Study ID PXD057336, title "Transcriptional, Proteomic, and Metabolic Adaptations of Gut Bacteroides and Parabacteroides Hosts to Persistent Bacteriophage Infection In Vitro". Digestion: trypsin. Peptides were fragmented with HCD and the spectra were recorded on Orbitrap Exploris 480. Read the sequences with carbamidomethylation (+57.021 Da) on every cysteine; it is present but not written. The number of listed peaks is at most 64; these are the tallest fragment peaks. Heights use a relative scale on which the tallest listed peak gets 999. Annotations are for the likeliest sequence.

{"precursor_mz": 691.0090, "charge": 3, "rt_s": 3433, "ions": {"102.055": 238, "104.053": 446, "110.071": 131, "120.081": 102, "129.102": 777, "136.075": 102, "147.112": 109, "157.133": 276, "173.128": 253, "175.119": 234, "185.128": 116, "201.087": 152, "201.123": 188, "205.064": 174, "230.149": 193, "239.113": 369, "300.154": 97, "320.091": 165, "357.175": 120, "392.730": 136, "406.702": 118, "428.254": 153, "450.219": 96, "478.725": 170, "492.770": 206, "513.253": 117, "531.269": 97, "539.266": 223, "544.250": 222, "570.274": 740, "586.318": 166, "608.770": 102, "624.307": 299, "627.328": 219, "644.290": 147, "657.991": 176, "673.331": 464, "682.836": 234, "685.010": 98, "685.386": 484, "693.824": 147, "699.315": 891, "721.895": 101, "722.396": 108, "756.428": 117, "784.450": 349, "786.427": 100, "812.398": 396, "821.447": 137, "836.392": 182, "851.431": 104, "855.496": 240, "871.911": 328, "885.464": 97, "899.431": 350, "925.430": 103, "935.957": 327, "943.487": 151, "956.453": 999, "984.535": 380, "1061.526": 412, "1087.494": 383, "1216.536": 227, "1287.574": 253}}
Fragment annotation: y1 +R 175.119, y4 +SNH 513.253, y5 +G 570.274, y6 +E 699.315, y7 +L 812.398, y7++ 406.702, y8 +S 899.431, y8++ 450.219, y9 +G 956.453, y9++ 478.725, y10 +M 1087.494, y10++ 544.250, y11 +E 1216.536, y11++ 608.770, y12 +A 1287.574, y12++ 644.290, y13++ +V 693.824, y16++ +DAV 836.392, y17++ +A 871.911, y18++ +K 935.957, y18+++ 624.307, y19+++ +T 657.991, b2 +VT 201.123, b6 586.318, b7 +V 685.386, b8 +V 784.450, b8++ 392.730, b9 +A 855.496, b9++ 428.254, b10 +E 984.535, b10++ 492.770, a2 173.128, precursor-H2O+++ 685.010, internal AE 201.087, internal TK 230.149, internal VAE 300.154, internal ADAV 357.175, imm E 102.055, imm M 104.053, imm H 110.071
Candidate sequences:
- VTKADAVVAEMGSLEGSNHR: 99%
Molecular formula: C85H143N27O31S
Theoretical neutral mass: 2070.0164 Da
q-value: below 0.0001
Measured neutral mass: 2070.005 Da
Order not fixed by the main ion series: D5-A6, S17-H19